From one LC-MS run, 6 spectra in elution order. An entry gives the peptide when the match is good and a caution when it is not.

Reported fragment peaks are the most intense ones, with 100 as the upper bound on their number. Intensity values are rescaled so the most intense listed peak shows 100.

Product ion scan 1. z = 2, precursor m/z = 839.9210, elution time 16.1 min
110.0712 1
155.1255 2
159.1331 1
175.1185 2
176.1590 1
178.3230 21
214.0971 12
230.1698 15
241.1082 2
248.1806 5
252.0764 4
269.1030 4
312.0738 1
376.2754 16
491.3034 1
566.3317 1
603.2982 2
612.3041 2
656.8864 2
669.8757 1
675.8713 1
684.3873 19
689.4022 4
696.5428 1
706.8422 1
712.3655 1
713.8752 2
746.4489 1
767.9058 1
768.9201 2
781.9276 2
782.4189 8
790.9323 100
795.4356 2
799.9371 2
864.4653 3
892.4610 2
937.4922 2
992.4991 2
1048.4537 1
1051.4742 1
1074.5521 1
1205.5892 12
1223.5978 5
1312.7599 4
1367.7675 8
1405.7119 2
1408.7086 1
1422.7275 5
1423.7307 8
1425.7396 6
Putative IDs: unknown

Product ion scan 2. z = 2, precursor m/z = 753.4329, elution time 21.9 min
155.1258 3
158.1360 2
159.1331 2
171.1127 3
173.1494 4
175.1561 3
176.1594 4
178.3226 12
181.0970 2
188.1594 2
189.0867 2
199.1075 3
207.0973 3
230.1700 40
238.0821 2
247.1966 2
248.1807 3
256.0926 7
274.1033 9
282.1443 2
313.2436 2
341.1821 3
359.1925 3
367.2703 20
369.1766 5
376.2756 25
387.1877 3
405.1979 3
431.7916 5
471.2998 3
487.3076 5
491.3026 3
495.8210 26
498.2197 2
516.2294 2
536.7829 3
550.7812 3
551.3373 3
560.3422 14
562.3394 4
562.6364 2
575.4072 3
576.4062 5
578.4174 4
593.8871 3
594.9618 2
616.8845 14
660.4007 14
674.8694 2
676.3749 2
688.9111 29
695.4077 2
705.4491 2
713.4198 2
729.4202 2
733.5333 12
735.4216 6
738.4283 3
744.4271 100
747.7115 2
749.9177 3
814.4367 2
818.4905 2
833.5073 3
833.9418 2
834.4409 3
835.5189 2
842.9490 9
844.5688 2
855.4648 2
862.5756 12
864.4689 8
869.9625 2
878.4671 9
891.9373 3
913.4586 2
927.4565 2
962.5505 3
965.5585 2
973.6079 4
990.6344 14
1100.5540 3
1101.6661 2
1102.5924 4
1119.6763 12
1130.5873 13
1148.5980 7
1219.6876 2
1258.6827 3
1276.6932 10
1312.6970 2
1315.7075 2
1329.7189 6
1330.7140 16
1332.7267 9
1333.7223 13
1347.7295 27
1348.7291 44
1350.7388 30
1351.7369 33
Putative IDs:
1. (tmt)-GGVTEISAADK(tmt), possible
Peak labels:
whole tag 230.1700
y1 376.2756
y2 491.3026
y3 562.3394
precursor-H2O++ 744.4271
a10 1102.5924
b10 1130.5873

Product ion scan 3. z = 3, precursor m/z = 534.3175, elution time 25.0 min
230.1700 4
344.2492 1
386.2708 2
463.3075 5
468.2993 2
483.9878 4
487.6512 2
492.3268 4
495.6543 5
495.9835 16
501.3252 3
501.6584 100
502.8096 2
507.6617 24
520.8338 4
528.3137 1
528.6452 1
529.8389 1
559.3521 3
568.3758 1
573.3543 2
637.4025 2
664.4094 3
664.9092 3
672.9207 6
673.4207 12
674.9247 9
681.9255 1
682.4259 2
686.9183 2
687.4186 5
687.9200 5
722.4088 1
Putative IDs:
1. (tmt)-RLS(ph)K(tmt)DSK(tmt), likely
Peak labels:
whole tag 230.1700
b1 386.2708
y2 463.3075
y4++ 468.2993
precursor-H3PO4+++ 501.6584
y5-H3PO4++ 502.8096
b5-H3PO4++ 520.8338
precursor-H2O+++ 528.3137
precursor-NH3+++ 528.6452
y6-H3PO4++ 559.3521
b3-H3PO4 568.3758

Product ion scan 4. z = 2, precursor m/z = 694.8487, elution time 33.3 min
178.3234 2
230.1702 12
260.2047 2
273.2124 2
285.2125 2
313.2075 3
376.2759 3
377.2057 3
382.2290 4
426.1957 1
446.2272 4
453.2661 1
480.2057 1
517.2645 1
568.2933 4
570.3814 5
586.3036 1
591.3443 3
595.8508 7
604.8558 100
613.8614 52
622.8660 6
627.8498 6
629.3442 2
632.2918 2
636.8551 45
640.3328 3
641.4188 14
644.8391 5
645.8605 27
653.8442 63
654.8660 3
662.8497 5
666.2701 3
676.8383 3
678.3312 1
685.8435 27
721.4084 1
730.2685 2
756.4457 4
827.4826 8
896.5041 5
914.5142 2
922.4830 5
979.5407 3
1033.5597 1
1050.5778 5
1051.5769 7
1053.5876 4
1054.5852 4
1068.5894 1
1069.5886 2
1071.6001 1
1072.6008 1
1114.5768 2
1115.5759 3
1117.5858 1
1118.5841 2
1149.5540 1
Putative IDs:
1. (tmt)-M(ox)S(ph)ADSVPK(tmt), possible
2. (tmt)-M(ox)SADS(ph)VPK(tmt), unlikely
Peak labels, assuming the first:
whole tag 230.1702
y1 376.2759
b1 377.2057
b2-H3PO4 446.2272
b2-CH4SO 480.2057
b3-H3PO4 517.2645
b4-H3PO4 632.2918
y4-H2O 641.4188
precursor-H3PO4++ 645.8605
precursor-CH4SO++ 662.8497
b4-CH4SO 666.2701
precursor-H2O++ 685.8435
b4 730.2685
y5-H2O 756.4457
y6-H2O 827.4826
y7-H3PO4 914.5142

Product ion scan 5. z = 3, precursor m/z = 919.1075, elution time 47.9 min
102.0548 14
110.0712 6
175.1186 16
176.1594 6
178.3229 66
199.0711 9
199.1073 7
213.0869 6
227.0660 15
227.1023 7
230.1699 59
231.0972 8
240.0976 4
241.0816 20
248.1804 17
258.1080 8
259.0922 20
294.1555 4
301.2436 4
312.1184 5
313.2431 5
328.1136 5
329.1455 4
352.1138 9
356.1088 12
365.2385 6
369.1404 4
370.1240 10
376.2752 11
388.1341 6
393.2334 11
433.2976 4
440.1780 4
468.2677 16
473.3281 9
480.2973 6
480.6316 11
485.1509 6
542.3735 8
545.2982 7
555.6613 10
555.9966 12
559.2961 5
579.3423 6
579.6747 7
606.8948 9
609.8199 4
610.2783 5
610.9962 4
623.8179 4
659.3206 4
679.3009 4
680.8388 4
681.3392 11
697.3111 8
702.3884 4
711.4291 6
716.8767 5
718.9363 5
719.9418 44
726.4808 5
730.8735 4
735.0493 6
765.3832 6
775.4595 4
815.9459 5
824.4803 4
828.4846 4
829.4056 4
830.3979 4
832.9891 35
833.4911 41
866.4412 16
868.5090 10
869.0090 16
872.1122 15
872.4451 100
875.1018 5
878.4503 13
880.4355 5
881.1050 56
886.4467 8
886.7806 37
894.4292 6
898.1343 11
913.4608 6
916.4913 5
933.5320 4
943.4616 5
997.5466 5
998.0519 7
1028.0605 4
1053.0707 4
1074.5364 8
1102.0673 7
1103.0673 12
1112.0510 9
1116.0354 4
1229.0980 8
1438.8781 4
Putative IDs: no reliable match

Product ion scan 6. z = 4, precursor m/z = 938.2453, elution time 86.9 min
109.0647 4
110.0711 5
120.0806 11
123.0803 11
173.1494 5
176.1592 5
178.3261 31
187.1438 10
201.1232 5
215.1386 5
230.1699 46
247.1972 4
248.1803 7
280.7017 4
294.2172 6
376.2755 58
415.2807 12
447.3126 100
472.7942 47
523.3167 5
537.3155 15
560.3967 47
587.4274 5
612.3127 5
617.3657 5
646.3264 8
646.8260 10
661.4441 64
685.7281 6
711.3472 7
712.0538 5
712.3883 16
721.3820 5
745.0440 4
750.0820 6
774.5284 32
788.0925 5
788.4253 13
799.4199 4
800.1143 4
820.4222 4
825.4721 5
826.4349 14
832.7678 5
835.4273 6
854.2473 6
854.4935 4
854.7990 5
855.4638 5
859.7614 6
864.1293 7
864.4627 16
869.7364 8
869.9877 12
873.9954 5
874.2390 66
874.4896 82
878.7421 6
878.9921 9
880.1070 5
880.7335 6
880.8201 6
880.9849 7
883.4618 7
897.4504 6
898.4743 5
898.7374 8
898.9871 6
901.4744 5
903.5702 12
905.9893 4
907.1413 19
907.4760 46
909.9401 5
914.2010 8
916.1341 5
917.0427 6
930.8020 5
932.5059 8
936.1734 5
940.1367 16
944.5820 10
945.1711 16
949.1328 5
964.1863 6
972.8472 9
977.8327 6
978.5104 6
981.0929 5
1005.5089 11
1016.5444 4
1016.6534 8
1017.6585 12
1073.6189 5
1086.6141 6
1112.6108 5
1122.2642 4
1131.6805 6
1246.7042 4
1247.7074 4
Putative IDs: no confident match

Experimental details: Species sampled: Mus musculus. The study asks how the natural compound Corylin delays aging in mice, using proteome, phosphoproteome and lysine acetylome profiling of quadriceps, kidney and liver from male and female mice. Young, aged, and aged Corylin-treated mice are compared, with samples multiplexed by TMT 10-plex labeling alongside a pooled reference channel. These runs are the phosphoproteome part. Sample conditions: strain: C57BL/6J; material: quadriceps muscle; extract: TiO2 phosphopeptide enrichment (acetyl-lysine flow-through); sex: male; mixed groups: young, aged, aged + Corylin, pooled reference. Proteins were proteolysed with trypsin. These spectra were measured on Orbitrap Fusion Lumos.